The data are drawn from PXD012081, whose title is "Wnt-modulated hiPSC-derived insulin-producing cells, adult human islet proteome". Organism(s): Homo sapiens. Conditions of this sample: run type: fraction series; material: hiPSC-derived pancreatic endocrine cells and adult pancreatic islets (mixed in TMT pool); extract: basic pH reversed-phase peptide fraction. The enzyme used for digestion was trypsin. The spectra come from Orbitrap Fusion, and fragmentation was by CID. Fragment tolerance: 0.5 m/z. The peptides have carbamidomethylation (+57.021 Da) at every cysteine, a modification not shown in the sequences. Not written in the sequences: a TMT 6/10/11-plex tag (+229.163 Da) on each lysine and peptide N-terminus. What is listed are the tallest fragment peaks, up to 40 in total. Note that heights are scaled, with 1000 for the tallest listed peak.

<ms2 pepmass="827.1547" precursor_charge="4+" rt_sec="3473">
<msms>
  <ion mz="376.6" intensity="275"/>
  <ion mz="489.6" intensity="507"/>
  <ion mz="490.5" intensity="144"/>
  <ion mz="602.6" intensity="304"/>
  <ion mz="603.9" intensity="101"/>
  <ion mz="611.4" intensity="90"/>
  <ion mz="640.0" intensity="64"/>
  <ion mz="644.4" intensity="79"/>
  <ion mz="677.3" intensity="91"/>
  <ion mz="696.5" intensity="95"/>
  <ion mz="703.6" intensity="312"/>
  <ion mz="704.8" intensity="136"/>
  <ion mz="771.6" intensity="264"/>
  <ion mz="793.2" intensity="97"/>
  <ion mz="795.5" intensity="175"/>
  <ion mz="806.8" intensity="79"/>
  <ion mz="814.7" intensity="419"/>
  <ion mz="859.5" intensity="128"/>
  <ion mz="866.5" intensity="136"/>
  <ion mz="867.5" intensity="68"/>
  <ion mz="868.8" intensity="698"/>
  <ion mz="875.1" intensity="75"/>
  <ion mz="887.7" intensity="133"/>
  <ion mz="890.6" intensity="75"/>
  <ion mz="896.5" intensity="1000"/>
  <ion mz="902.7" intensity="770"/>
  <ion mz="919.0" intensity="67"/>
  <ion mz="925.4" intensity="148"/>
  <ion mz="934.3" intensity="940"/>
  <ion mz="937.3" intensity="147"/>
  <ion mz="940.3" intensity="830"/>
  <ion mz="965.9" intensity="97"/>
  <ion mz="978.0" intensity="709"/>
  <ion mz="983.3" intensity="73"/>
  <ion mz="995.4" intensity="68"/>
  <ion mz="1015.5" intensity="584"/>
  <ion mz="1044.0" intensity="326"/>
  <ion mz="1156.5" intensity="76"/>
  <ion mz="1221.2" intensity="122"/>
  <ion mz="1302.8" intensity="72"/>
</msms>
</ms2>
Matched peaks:
mz,ion
376.6,y1
489.6,y2
602.6,y3
703.6,y4
866.5,y5
925.4,y15++
937.3,b14++
644.4,b15+++
677.3,b16+++
868.8,b21+++
490.5,y2 M+1
867.5,y5 M+1
Suggested sequence: DGQPCM(ox)DHDRQTGEGVGPQEYTLLK
How sure: 0.99
Monoisotopic mass: 3304.5858 Da
Error: +1.2 ppm
Source protein: Leucine--tRNA ligase, cytoplasmic (LARS1, Q9P2J5)
Species: Homo sapiens
Neutral mass: 3304.590 Da